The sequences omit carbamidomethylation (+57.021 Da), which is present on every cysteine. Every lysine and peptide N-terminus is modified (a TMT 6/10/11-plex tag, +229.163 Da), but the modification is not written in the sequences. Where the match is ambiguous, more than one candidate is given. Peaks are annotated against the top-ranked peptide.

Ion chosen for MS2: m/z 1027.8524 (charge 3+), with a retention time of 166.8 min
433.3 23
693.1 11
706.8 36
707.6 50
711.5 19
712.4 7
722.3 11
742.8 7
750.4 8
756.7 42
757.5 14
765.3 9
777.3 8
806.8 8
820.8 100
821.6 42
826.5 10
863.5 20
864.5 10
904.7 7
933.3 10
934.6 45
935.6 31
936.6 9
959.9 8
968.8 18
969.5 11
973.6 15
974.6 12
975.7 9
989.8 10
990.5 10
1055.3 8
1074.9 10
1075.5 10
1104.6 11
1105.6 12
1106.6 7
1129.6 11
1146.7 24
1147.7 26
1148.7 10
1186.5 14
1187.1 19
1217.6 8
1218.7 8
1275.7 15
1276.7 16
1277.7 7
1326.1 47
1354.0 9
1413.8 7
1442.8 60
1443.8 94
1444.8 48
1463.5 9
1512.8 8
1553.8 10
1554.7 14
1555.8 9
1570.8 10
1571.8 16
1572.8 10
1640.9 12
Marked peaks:
y2 +GK	433.3
y4 +YD	711.5
y5 +D	826.5
y6 +F	973.6
y7 +M	1104.6
y8 +L	1217.6
y10 +PQ	1442.8
y11 +Q	1570.8
y14^2 +EHV	968.8
y16^2 +PD	1074.9
b5	750.4
b6 +I	863.5
b7 +A	934.6
b9 +PD	1146.7
b10 +E	1275.7
b11^2 +H	706.8
b12^2 +V	756.7
b13^2 +Q	820.8
b15^2 +PQ	933.3
b16^2 +L	989.8
b17^2 +M	1055.3
b19^2 +FD	1186.5
b22^2 +YDG	1354.0
y11-NH3	1553.8
b9-NH3	1129.6
y4 iso1	712.4
b6 iso1	864.5
b7 iso1	935.6
Potential peptides:
1. FTGTNIAPDEHVQPQLMFDYDGK | firm
Modifications: only the fixed ones | Elemental formula: C133[13C]8H211N31[15N]2O42S | Calculated mass: 3080.5319 Da | Explained intensity: 49% | Cleavages seen: 15 of 22 | Protein: Pre-mRNA-splicing factor SLU7 (SLU7, O95391) | Location: 144-166 | Measured neutral mass: 3080.535 Da | Order not shown by the fragments: F1-N5, P8-D9, P14-Q15, Y20-D21

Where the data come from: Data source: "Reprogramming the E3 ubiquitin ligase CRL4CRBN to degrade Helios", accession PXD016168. Species of origin: Homo sapiens. The peptides result from digestion with trypsin. Acquired on Orbitrap Fusion Lumos with CID. Fragments were measured at unit resolution, so match them within 0.5 m/z.